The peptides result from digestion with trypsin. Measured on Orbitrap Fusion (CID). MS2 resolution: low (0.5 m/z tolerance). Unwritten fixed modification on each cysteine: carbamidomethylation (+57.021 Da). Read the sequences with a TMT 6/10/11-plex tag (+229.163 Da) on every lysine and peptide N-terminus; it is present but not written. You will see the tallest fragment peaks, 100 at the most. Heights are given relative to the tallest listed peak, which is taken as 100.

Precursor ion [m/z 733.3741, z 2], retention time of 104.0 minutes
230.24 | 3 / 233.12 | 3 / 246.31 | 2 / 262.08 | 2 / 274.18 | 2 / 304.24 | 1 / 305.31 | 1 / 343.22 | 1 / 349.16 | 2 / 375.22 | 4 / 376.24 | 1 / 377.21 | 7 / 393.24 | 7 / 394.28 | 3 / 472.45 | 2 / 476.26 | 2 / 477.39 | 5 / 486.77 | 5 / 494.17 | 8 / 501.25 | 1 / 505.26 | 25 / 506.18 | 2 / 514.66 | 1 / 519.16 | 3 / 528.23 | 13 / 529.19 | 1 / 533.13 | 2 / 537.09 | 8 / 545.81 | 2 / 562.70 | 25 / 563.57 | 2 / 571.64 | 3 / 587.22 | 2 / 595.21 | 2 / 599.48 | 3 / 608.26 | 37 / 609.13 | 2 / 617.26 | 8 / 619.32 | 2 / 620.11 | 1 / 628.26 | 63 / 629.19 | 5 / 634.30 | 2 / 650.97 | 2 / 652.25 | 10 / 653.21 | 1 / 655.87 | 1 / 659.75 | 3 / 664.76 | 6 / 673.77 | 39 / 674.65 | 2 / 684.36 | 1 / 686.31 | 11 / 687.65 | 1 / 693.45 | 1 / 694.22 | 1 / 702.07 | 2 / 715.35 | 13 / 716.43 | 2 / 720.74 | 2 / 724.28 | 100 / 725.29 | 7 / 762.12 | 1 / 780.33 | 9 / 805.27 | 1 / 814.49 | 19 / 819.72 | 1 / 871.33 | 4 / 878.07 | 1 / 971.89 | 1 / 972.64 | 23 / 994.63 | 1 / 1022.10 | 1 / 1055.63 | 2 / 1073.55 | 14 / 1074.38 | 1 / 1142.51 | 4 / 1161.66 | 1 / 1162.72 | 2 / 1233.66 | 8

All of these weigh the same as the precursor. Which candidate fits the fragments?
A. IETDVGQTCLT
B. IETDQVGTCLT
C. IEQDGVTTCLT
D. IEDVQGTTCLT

D, peptide IEDVQGTTCLT. The matched b and y ions number 9 for A, 9 for B, 13 for C and 16 for D.

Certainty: high
Assignments: 233.12 (y2+); 375.22 (y3-H2O+); 376.24 (y3-H2O+ M+1); 393.24 (y3+); 476.26 (y4-H2O+); 494.17 (y4+); 595.21 (y5+); 634.30 (y6-H2O+); 652.25 (y6+); 653.21 (y6+ M+1); 686.31 (b4+); 724.28 (precursor-H2O++); 780.33 (y7+); 814.49 (b5+); 871.33 (b6+); 972.64 (b7+); 1073.55 (b8+); 1074.38 (b8+ M+1); 1233.66 (b9+)